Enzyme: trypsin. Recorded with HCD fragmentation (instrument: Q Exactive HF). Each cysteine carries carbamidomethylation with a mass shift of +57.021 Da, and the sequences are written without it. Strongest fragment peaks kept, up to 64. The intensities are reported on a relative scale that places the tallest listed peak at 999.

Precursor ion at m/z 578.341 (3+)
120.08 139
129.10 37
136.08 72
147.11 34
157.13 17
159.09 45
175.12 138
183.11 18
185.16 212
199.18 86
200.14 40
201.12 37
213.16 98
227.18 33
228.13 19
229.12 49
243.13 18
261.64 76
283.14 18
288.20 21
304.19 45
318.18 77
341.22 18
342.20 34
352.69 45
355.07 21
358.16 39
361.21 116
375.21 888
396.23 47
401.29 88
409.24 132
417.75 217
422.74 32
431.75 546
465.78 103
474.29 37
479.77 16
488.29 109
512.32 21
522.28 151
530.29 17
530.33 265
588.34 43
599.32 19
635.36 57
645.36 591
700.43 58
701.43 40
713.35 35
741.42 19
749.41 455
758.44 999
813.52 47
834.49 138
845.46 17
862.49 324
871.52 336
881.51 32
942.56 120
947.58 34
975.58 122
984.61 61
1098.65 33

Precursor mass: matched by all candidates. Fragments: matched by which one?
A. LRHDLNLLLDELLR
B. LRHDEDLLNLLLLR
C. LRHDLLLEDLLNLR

Answer: A
The b and y ions that match come to 19 for A, 5 for B and 7 for C.

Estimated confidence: confident, 99%
Identified fragments: y1 175.12 | int(LL-CO) 199.18 | int(LN-CO) 200.14 | int(DL-CO) 201.12 | int(LL) 227.18 | int(LN) 228.13 | int(DL) 229.12 | int(EL) 243.13 | b4 2+ 261.64 | y2 288.20 | b5 2+ 318.18 | int(LNL) 341.22 | int(LLD) 342.20 | int(LDE) 358.16 | b6 2+ 375.21 | y3 401.29 | b7-H2O 2+ 422.74 | b7 2+ 431.75 | b8-NH3 2+ 479.77 | b8 2+ 488.29 | y4-H2O 512.32 | b4 522.28 | y4 530.33 | b5 635.36 | y5 645.36 | y6-NH3 741.42 | b6 749.41 | y6 758.44 | a7 834.49 | b7-NH3 845.46 | b7 862.49 | y7 871.52 | a8 947.58 | b8 975.58 | y8 984.61 | y9 1098.65